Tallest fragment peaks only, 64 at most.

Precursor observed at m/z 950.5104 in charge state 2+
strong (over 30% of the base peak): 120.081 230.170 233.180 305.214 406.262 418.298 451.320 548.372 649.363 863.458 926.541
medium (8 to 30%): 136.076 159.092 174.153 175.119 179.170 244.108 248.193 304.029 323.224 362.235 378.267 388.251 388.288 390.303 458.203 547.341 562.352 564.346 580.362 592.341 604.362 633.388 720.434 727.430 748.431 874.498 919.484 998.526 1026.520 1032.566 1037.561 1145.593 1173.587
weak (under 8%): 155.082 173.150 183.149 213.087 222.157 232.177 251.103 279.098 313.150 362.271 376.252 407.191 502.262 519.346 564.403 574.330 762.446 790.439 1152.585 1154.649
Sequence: [TMTpro]-TWGVDYFFEK[TMTpro] (confident, 99%)
Chemical formula: C80[13C]14H132N14[15N]4O23
Calculated monoisotopic mass: 1899.0064 Da
Mass error: -0.1 ppm
Backbone bonds with an ion: 9 of 9
From protein: Thiopurine S-methyltransferase (Tpmt, Q9Z0T0)
Protein's organism: Rattus norvegicus
Order taken from the database: none
Fragment assignments: 120.081 = immonium F; 136.076 = immonium Y; 159.092 = immonium W; 244.108 = internal WG; 251.103 = internal DY-CO; 279.098 = internal DY; 305.214 = intact tag; 378.267 = a1; 406.262 = b1; 451.320 = y1; 458.203 = internal WGVD; 562.352 = y2-H2O; 564.346 = a2; 574.330 = b2-H2O; 580.362 = y2; 592.341 = b2; 649.363 = b3; 720.434 = a4; 727.430 = y3; 748.431 = b4; 863.458 = b5; 874.498 = y4; 998.526 = a6; 1026.520 = b6; 1037.561 = y5; 1145.593 = a7; 1152.585 = y6; 1173.587 = b7

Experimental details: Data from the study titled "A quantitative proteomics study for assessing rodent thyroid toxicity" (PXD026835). Species sampled: Rattus norvegicus. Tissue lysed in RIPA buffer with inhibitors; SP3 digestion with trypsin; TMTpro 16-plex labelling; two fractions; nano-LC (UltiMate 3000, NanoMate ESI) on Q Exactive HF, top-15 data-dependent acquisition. Sample conditions: strain: Wistar (RjHan:WI), male; material: liver; fraction: 1. The digestion used trypsin. The instrument in this experiment was Q Exactive HF; ions were fragmented by HCD.